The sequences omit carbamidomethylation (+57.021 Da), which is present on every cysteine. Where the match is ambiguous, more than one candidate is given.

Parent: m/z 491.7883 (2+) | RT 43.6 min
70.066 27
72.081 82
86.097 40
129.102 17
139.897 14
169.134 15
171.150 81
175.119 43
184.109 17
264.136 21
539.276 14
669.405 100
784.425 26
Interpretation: VVDPQVGLR
How sure: confident
Elemental formula: C43H75N13O13; Calculated monoisotopic mass: 981.5607 Da; Precursor mass error: +1.3 ppm; Backbone bonds with an ion: 4 of 8; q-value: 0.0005; From protein: Deoxyguanosinetriphosphate triphosphohydrolase (F6W70_09465, A0AAD4A0A5); Residues: 2-10; Neutral mass: 981.562 Da; Order not fixed by the main ion series: P4-Q5, V6-L8
Ions assigned: {"175.119": "y1 +R", "669.405": "y6", "784.425": "y7 +D", "539.276": "b5", "171.150": "a2", "70.066": "imm(P)", "72.081": "imm(V)", "86.097": "imm(L/I)"}

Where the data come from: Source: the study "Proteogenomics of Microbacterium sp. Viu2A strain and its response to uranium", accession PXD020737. Organism(s): Microbacterium sp. Recorded for this sample: strain: Viu2A. Digest: trypsin. The peptides were measured on Q Exactive HF.